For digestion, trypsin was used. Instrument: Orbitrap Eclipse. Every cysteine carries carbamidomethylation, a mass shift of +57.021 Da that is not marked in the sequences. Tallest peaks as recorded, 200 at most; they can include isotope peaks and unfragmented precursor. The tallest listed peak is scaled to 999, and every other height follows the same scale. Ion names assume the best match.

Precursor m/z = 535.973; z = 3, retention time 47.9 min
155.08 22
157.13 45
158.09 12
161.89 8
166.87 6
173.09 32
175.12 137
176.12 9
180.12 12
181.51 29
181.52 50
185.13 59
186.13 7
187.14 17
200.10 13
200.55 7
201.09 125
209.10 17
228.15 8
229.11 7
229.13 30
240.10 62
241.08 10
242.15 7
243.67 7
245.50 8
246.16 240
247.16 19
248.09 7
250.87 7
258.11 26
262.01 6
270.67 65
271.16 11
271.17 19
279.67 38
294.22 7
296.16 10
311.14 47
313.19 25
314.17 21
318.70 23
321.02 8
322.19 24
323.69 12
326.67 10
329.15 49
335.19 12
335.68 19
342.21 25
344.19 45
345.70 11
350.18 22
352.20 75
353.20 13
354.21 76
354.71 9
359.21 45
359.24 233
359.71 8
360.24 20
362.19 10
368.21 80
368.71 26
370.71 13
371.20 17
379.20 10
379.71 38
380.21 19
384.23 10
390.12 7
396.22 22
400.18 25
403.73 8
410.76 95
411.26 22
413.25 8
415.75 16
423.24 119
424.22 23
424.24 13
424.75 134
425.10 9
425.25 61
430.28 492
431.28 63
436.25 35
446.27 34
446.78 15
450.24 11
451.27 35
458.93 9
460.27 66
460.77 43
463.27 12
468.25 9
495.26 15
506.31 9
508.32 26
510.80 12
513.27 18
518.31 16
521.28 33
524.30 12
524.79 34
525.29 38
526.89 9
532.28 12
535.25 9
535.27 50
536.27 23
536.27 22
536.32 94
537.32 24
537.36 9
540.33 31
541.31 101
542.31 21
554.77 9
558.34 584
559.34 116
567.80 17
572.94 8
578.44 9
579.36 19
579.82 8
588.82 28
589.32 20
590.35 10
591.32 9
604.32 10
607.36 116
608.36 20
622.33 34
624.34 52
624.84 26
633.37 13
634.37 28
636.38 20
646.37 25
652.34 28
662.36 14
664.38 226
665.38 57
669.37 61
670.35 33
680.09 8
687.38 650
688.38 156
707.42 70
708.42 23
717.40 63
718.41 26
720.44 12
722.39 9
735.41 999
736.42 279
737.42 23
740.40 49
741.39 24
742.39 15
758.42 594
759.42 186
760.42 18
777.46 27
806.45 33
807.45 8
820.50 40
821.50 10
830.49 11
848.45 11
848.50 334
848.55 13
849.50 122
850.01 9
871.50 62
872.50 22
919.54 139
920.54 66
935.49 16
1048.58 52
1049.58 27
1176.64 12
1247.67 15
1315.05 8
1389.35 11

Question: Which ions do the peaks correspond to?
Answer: 175.12 -> y1 +R | 246.16 -> y2 +A | 359.24 -> y3 +L | 180.12 -> y3 2+ | 430.28 -> y4 +A | 558.34 -> y5 +Q | 279.67 -> y5 2+ | 687.38 -> y6 +E | 344.19 -> y6 2+ | 758.42 -> y7 +A | 379.71 -> y7 2+ | 871.50 -> y8 +L | 436.25 -> y8 2+ | 352.20 -> b3 +TLH | 423.24 -> b4 +A | 607.36 -> b6 +LA | 664.38 -> b7 +G | 735.41 -> b8 +A | 368.21 -> b8 2+ | 848.50 -> b9 +L | 424.75 -> b9 2+ | 919.54 -> b10 +A | 460.27 -> b10 2+ | 1048.58 -> b11 +E | 524.79 -> b11 2+ | 1176.64 -> b12 +Q | 588.82 -> b12 2+ | 1247.67 -> b13 +A | 624.34 -> b13 2+ | 158.09 -> y1-NH3 | 229.13 -> y2-NH3 | 342.21 -> y3-NH3 | 413.25 -> y4-NH3 | 541.31 -> y5-NH3 | 271.16 -> y5-NH3 2+ | 669.37 -> y6-H2O | 670.35 -> y6-NH3 | 335.19 -> y6-H2O 2+ | 335.68 -> y6-NH3 2+ | 740.40 -> y7-H2O | 741.39 -> y7-NH3 | 370.71 -> y7-H2O 2+ | 371.20 -> y7-NH3 2+ | 518.31 -> b5-H2O | 646.37 -> b7-H2O | 323.69 -> b7-H2O 2+ | 717.40 -> b8-H2O | 359.21 -> b8-H2O 2+ | 830.49 -> b9-H2O | 415.75 -> b9-H2O 2+ | 451.27 -> b10-H2O 2+ | 579.82 -> b12-H2O 2+ | 187.14 -> a2 | 579.36 -> a6 | 636.38 -> a7 | 707.42 -> a8 | 820.50 -> a9 | 157.13 -> int. AL-CO | 173.09 -> int. AE-CO | 185.13 -> int. AL | 200.10 -> int. QA | 201.09 -> int. AE | 209.10 -> int. HA | 240.10 -> int. EQ-H2O | 242.15 -> int. LAG | 258.11 -> int. EQ | 296.16 -> int. LAE-H2O | 311.14 -> int. AEQ-H2O | 313.19 -> int. QAL | 314.17 -> int. LAE | 322.19 -> int. LHA | 329.15 -> int. AEQ | 384.23 -> int. QALA | 400.18 -> int. AEQA | 176.12 -> y1 iso1 | 186.13 -> int. AL iso1 | 247.16 -> y2 iso1 | 353.20 -> b3 iso1 | 359.71 -> b8-H2O 2+ iso1 | 360.24 -> y3 iso1 | 368.71 -> b8 2+ iso1 | 380.21 -> y7 2+ iso1 | 424.24 -> b4 iso1 | 425.25 -> b9 2+ iso1 | 431.28 -> y4 iso1 | 460.77 -> b10 2+ iso1 | 525.29 -> b11 2+ iso1 | 542.31 -> y5-NH3 iso1 | 559.34 -> y5 iso1 | 589.32 -> b12 2+ iso1 | 608.36 -> b6 iso1 | 624.84 -> b13 2+ iso1 | 665.38 -> b7 iso1 | 688.38 -> y6 iso1 | 708.42 -> a8 iso1 | 718.41 -> b8-H2O iso1 | 736.42 -> b8 iso1 | 737.42 -> b8 iso2 | 742.39 -> y7-NH3 iso1 | 759.42 -> y7 iso1 | 760.42 -> y7 iso2 | 821.50 -> a9 iso1 | 849.50 -> b9 iso1 | 872.50 -> y8 iso1 | 920.54 -> b10 iso1 | 1049.58 -> b11 iso1

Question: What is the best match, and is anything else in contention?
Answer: TLHALAGALAEQALAR
How sure: firm

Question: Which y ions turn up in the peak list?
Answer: y1, y2, y3, y4, y5, y6, y7 and y8.

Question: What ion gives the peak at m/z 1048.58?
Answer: m/z 1048.58 is identified as b11, representing the first 11 residues (TLHALAGALAE), charge 1+.

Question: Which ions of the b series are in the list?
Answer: b3, b4, b6, b7, b8, b9, b10, b11, b12 and b13.

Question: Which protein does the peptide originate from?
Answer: Cilia- and flagella-associated protein 70 (CFAP70, A8ITV9), residues 789 to 804 (not unique: other genes encoding it, 1).